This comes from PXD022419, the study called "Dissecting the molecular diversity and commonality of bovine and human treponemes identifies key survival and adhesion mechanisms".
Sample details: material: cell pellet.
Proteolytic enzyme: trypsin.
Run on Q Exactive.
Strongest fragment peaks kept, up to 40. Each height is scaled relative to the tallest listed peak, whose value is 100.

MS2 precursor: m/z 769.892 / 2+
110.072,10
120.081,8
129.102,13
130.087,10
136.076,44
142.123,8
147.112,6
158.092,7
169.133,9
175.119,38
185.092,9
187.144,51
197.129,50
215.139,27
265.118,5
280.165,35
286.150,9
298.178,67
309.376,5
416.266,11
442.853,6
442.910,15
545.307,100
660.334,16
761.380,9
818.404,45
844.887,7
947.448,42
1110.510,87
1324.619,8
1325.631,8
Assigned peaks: 175.119 (y1); 416.266 (y3); 545.307 (y4); 660.334 (y5); 761.380 (y6); 818.404 (y7); 947.448 (y8); 1110.510 (y9); 215.139 (b2); 158.092 (y1-NH3); 286.150 (y2-NH3); 197.129 (b2-H2O); 298.178 (b3-H2O); 187.144 (a2); 136.076 (imm Y)
Call: ITTIYEGTN[+0.9840]EIQR
Reliability: 0.99
PTMs: deamidation on N9
Explained intensity: 79%
Bonds covered: 9 of 12
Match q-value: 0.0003
Precursor neutral mass: 1537.769 Da
Order not fixed by the main ion series: I1-T2, T3-I4, I11-Q12